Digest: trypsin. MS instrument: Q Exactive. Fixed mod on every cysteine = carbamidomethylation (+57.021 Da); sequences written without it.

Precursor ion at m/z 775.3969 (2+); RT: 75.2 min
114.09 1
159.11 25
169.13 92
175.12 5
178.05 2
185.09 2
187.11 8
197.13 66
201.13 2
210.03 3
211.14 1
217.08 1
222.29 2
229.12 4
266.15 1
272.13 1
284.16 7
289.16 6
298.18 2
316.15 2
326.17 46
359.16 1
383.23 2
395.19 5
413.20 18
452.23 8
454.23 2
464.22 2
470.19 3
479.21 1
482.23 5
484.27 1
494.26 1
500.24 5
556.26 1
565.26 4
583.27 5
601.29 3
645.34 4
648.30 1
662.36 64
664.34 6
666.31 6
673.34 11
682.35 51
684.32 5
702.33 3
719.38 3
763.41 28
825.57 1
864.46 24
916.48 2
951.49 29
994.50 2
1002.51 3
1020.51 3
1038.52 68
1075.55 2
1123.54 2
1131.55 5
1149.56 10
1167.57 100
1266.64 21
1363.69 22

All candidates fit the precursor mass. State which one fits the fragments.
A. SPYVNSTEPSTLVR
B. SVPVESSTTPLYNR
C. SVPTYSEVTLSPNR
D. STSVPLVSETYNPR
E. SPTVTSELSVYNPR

It is B, SVPVESSTTPLYNR. Count the b and y ions that match: 3 for A, 15 for B, 8 for C, 1 for D and 3 for E.

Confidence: near certain
Annotation:
a(2) 159.11
int(VP-CO) 169.13
y(1) 175.12
b(2) 187.11
int(VP) 197.13
int(VE-CO) 201.13
int(ES) 217.08
int(VE) 229.12
b(3)-H2O 266.15
b(3) 284.16
y(2) 289.16
int(VES) 316.15
int(PVE) 326.17
b(4) 383.23
int(PVES) 413.20
y(3) 452.23
b(5)-H2O 494.26
int(PVESS) 500.24
int(PVESST) 601.29
y(5)-NH3 645.34
y(5) 662.36
y(12)-H2O^2 673.34
y(12)^2 682.35
y(6) 763.41
y(7) 864.46
y(8) 951.49
y(9)-H2O 1020.51
y(9) 1038.52
y(10)-H2O 1149.56
y(10) 1167.57
y(11) 1266.64
y(12) 1363.69